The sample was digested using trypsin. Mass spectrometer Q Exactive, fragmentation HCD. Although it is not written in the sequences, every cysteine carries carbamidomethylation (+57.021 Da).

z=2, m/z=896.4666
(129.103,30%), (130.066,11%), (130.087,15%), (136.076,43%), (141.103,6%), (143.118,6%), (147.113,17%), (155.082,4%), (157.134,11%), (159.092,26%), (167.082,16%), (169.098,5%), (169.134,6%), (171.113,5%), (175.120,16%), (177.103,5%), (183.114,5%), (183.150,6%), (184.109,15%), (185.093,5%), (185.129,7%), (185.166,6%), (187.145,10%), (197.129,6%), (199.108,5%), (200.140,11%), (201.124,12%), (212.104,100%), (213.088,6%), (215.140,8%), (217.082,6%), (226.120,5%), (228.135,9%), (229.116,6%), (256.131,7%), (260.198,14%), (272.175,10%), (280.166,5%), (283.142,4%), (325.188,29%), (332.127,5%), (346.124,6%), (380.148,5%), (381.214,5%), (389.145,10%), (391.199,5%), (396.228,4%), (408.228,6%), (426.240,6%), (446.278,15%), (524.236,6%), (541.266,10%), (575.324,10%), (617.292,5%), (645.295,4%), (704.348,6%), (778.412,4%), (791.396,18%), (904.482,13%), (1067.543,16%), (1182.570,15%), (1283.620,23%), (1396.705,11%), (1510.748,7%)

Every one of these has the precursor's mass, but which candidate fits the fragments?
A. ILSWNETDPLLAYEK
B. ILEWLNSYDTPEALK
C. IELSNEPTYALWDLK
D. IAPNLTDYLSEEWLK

Pick D, IAPNLTDYLSEEWLK. Compare the matched b and y ions: 1 for A, 2 for B, 2 for C and 13 for D.

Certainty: firm, 99%
Matched peaks:
- 129.10: y1-H2O
- 130.09: y1-NH3
- 136.08: imm Y
- 147.11: y1
- 157.13: a2
- 159.09: imm W
- 185.13: b2
- 260.20: y2
- 283.14: internal-APN
- 325.19: internal-PNL
- 346.12: internal-SEE
- 380.15: internal-TDY
- 396.23: b4
- 426.24: internal-PNLT
- 446.28: y3
- 541.27: internal-PNLTD
- 575.32: y4
- 791.40: y6
- 904.48: y7
- 1067.54: y8
- 1182.57: y9
- 1283.62: y10
- 1396.71: y11
- 1510.75: y12